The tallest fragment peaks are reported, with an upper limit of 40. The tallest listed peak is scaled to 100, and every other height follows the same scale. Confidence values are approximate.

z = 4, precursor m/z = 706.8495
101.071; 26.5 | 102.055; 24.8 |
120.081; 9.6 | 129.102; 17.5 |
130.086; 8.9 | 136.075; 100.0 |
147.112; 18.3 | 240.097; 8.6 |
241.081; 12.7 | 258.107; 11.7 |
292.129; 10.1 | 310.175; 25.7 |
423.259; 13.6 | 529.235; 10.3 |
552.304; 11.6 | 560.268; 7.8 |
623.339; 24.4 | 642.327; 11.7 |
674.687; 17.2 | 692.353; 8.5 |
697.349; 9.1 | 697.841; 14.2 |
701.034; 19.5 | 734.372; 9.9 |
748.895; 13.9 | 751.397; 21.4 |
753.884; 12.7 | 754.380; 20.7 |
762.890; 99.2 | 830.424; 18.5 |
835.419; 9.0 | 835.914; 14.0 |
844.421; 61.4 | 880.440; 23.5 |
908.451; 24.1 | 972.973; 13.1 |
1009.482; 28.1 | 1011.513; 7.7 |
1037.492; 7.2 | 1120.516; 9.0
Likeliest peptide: QREDLEQVRQELYQEEQAEIYK
How sure: very high
Modifications: none | Precursor error: +0.5 ppm | Bond coverage: 11 of 21 | Organism: Homo sapiens
Interpreted peaks: y1 (147.112), y2 (310.175), y3 (423.259), y4 (552.304), y5 (623.339), y6 (751.397), y7 (880.440), y8 (1009.482), b4 (529.235), b12²⁺ (762.890), b13²⁺ (844.421), b14²⁺ (908.451), b15²⁺ (972.973), b16²⁺ (1037.492), y1-H2O (129.102), y1-NH3 (130.086), y6-NH3 (734.372), y9-NH3 (1120.516), y9-H2O²⁺ (560.268), b11-H2O²⁺ (697.349), b11-NH3²⁺ (697.841), b12-H2O²⁺ (753.884), b12-NH3²⁺ (754.380), b13-H2O²⁺ (835.419), a1 (101.071), EQ-H2O internal (240.097), EQ internal (258.107), YQ internal (292.129), imm(E) (102.055), imm(Y) (136.075), b13-H2O²⁺ iso1 (835.914)

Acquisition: Organism: Homo sapiens. Recorded for this sample: material: ejaculated spermatozoa. Cleaved with trypsin. Which fragmentation method? HCD.